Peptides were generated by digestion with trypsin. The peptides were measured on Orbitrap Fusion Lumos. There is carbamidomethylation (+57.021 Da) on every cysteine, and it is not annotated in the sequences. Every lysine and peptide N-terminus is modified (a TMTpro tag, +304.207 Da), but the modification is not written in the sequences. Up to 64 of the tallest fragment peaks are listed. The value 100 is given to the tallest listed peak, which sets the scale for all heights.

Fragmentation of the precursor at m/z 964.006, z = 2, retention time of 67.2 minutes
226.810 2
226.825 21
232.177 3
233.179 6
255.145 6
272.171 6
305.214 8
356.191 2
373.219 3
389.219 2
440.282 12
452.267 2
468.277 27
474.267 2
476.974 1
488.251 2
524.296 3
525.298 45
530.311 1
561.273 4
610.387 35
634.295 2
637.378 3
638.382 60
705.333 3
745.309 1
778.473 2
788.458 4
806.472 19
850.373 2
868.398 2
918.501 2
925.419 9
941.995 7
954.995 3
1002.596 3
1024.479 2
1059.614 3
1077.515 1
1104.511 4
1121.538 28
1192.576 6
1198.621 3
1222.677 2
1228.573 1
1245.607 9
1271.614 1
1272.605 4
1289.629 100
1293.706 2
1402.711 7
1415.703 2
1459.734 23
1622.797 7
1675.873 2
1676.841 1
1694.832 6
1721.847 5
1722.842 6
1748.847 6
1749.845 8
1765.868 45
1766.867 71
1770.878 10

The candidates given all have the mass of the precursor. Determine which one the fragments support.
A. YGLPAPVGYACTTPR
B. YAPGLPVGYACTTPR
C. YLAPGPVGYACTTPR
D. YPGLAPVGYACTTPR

A (YGLPAPVGYACTTPR). Totals of matched b and y ions: 22 for A, 17 for B, 17 for C and 18 for D.

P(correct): 99%
Identified fragments: y2-NH3 = 255.145; y2 = 272.171; whole tag = 305.214; y3-NH3 = 356.191; y3 = 373.219; a1 = 440.282; b1 = 468.277; y4 = 474.267; int(PVGYA) = 488.251; b2 = 525.298; y10++ = 561.273; a3 = 610.387; y5 = 634.295; b3 = 638.382; y6 = 705.333; a5 = 778.473; b5-H2O = 788.458; b5 = 806.472; y7 = 868.398; y8 = 925.419; parent-H2O++ = 954.995; b7 = 1002.596; y9 = 1024.479; b8 = 1059.614; y10-NH3 = 1104.511; y10 = 1121.538; y11 = 1192.576; b9 = 1222.677; y12-H2O = 1271.614; y12-NH3 = 1272.605; y12 = 1289.629; b10 = 1293.706; y13 = 1402.711; y14 = 1459.734